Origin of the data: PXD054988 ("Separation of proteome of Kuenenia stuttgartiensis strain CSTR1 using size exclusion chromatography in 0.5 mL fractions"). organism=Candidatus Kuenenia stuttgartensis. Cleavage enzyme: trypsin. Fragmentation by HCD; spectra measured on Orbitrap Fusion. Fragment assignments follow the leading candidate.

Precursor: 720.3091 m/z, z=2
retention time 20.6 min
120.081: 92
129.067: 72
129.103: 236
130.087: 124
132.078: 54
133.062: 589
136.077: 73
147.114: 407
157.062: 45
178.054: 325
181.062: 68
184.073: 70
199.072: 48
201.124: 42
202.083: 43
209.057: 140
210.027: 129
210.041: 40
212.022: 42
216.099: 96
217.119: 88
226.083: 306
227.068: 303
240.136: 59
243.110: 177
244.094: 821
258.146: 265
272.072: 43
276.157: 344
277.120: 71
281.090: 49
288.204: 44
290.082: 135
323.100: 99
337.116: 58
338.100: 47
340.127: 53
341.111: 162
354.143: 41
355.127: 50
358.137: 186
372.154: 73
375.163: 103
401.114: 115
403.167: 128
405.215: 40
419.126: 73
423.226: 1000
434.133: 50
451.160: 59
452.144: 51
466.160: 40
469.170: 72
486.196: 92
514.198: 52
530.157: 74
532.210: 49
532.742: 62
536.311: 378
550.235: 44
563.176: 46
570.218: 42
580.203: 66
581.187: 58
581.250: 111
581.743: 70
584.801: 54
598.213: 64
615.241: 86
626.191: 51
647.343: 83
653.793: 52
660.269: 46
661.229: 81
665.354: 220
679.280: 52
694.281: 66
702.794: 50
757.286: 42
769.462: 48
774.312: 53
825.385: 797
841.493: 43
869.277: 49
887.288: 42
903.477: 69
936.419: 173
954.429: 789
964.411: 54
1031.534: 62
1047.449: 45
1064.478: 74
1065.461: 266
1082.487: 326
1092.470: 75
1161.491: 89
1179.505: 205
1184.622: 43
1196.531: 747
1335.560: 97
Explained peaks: y3 423.226; b2 244.094; y6 825.385; y7 954.429; y9 1196.531; y1 147.114; y4 536.311; y2 276.157; y8 1082.487; b2-H2O 226.083; b2-NH3 227.068; y8-NH3 1065.461; y2-H2O 258.146; y1-H2O 129.103; y5 665.354; y9-NH3 1179.505; b3 358.137; int(QN) 243.110; y7-H2O 936.419; b3-NH3 341.111; int(EC[+57.0215]) 290.082; int(C[+57.0215]EI) 403.167; y1-NH3 130.087; int(EC[+57.0215]E-H2O) 401.114; a2 216.099; immonium F 120.081; b4 486.196; b5 615.241; y5-H2O 647.343; y8-H2O 1064.478; int(EC[+57.0215]E) 419.126; int(NQE) 372.154; b4-NH3 469.170; int(FE) 277.120; b5-NH3 598.213; y8-H2O(2+) 532.742; b3-H2O 340.127; y10-H2O(2+) 653.793; int(EC[+57.0215]EI) 532.210; int(C[+57.0215]EIF) 550.235; int(EC[+57.0215]-H2O) 272.072; b7-NH3 887.288; int(NQE-H2O) 354.143; y3-H2O 405.215
Rank 1: DQNQEC[+57.0215]EIFEK - 0.99
Modified residues: carbamidomethylation on C6 | Calculated monoisotopic mass: 1438.6035 Da | Intensity explained: 70% | Cleavages seen: 9 of 10 | Protein's organism: Kuenenia stuttgartiensis | Neutral mass: 1438.604 Da | Residues whose order the peaks leave open: D1-Q2